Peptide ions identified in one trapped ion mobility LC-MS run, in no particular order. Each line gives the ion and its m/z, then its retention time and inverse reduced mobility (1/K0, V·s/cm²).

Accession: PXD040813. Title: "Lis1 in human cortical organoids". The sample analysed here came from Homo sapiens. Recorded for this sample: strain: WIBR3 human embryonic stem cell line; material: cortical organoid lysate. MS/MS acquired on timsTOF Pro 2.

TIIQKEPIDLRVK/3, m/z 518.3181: 36.9 min, 1/K0 0.782
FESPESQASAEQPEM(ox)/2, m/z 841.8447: 31.8 min, 1/K0 0.996
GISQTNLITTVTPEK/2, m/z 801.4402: 48.0 min, 1/K0 1.012
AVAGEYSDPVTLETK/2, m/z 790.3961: 42.0 min, 1/K0 0.991
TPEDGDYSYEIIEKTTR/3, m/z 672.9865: 45.3 min, 1/K0 0.898
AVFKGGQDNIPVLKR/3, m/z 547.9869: 33.2 min, 1/K0 0.813
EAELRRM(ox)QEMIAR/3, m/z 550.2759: 36.3 min, 1/K0 0.798
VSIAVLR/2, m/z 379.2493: 35.7 min, 1/K0 0.719
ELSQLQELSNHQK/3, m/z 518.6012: 28.8 min, 1/K0 0.794
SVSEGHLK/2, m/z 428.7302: 3.0 min, 1/K0 0.753
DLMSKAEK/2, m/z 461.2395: 9.2 min, 1/K0 0.813
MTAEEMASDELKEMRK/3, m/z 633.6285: 46.5 min, 1/K0 0.877
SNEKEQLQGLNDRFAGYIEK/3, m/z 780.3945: 48.6 min, 1/K0 0.918
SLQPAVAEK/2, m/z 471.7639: 14.2 min, 1/K0 0.778
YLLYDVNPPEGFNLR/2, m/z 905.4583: 70.9 min, 1/K0 1.053